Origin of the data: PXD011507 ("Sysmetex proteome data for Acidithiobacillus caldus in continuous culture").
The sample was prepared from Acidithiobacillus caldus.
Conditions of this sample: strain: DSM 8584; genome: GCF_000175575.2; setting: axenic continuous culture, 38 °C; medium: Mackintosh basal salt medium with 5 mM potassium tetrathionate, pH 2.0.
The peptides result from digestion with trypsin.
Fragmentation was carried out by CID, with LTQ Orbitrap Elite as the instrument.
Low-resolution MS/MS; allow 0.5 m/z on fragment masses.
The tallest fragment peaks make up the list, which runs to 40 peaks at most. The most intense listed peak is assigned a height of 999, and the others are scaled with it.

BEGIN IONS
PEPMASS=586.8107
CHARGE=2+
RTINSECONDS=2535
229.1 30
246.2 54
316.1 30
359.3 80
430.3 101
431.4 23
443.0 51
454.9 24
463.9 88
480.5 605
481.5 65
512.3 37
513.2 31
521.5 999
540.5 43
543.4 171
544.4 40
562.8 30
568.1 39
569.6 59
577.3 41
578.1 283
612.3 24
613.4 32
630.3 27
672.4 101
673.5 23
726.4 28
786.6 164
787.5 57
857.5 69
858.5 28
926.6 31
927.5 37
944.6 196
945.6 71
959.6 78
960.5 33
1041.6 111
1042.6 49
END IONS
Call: MPSANELAIAR [99%]
PTMs: none
Chemical formula: C49H85N15O16S
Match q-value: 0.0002
Protein match: NAD(P)H dehydrogenase (quinone) (BAE27_12155, A0A1E7YKB1)
Observed mass: 1171.607 Da
What each peak is: 246.2 [y2] | 359.3 [y3] | 430.3 [y4] | 543.4 [y5] | 672.4 [y6] | 786.6 [y7] | 857.5 [y8] | 944.6 [y9] | 1041.6 [y10] | 521.5 [y10^2+] | 316.1 [b3] | 630.3 [b6] | 926.6 [y9-18] | 463.9 [y9-18^2+] | 612.3 [b6-18] | 613.4 [b6-17] | 726.4 [b7-17] | 578.1 [precursor-18^2+] | 431.4 [y4 isotope] | 544.4 [y5 isotope] | 673.5 [y6 isotope] | 787.5 [y7 isotope] | 858.5 [y8 isotope] | 945.6 [y9 isotope] | 1042.6 [y10 isotope]